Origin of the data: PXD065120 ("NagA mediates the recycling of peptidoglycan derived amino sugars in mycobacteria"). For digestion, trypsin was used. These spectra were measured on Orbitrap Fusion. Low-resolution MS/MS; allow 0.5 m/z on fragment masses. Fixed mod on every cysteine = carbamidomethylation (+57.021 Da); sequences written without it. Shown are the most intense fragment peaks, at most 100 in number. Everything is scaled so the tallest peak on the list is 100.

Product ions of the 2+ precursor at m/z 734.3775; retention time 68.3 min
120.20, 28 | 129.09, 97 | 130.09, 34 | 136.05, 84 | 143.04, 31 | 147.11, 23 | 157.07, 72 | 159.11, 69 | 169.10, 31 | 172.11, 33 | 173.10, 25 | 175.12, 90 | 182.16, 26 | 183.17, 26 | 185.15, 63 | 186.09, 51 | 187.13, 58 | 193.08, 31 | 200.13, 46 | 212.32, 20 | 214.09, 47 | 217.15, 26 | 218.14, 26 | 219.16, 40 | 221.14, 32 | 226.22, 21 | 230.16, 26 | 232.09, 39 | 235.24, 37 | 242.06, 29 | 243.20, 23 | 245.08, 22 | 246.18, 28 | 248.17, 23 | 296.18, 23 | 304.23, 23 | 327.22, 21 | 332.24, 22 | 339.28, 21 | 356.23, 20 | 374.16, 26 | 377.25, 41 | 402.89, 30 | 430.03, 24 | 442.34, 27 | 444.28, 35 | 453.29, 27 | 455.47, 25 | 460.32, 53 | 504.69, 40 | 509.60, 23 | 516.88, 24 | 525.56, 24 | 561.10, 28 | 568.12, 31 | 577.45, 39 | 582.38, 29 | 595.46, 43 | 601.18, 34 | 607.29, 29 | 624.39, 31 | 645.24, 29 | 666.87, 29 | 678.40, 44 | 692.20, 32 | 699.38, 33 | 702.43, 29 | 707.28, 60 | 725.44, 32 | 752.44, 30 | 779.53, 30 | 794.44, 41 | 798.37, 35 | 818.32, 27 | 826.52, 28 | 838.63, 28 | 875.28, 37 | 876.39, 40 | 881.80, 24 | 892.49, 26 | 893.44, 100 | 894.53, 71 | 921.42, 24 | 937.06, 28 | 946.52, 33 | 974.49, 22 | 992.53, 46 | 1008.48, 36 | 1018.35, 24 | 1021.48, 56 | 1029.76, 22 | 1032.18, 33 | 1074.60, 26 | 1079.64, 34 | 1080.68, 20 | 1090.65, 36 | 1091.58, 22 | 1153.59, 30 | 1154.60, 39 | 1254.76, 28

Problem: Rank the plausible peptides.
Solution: NVYVVVSGTDWTK (99%)

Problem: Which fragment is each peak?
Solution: y(1) = 147.11, y(2) = 248.17, y(6) = 707.28, y(7) = 794.44, y(8) = 893.44, y(9) = 992.53, y(10) = 1091.58, y(11) = 1254.76, b(2) = 214.09, b(3) = 377.25, b(8) = 818.32, y(1)-H2O = 129.09, y(2)-H2O = 230.16, y(9)-H2O = 974.49, y(10)-NH3 = 1074.60, prec-H2O^2 = 725.44, immonium Y = 136.05, immonium W = 159.11, y(8) 13C = 894.53

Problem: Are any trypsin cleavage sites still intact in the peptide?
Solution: Count: 0.